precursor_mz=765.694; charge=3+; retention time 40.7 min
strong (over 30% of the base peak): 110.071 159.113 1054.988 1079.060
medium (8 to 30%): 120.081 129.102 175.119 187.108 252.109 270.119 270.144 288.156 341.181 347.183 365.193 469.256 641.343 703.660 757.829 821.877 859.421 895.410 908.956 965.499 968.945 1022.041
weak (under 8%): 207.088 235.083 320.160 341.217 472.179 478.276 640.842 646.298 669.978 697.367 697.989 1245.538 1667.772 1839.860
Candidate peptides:
1) SVTAFFKWLREAEEESDHN (prob. 90%)
Mods: none | Molecular formula: C102H147N27O34 | Calculated monoisotopic mass: 2294.0604 Da | Share of listed intensity explained: 63% | Observed mass: 2294.060 Da | Residues whose order the peaks leave open: S1-V2, W8-E15, S16-D17, H18-N19
Assignments: 110.071 [Imm-H], 159.113 [a2+], 1054.988 [y17++], 252.109 [y2-H2O+], 187.108 [b2+], 120.081 [Imm-F], 968.945 [y15++], 895.410 [y14++], 270.119 [y2+], 703.660 [y17+++], 821.877 [y13++], 288.156 [b3+], 757.829 [y12++], 341.181 [b4-H2O+], 270.144 [b3-H2O+], 472.179 [y4+], 320.160 [int(TAF)], 669.978 [y16+++]

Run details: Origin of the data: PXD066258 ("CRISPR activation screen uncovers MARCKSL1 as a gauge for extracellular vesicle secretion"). The sample was obtained from Homo sapiens. The digest was prepared with trypsin. Fragmentation | HCD.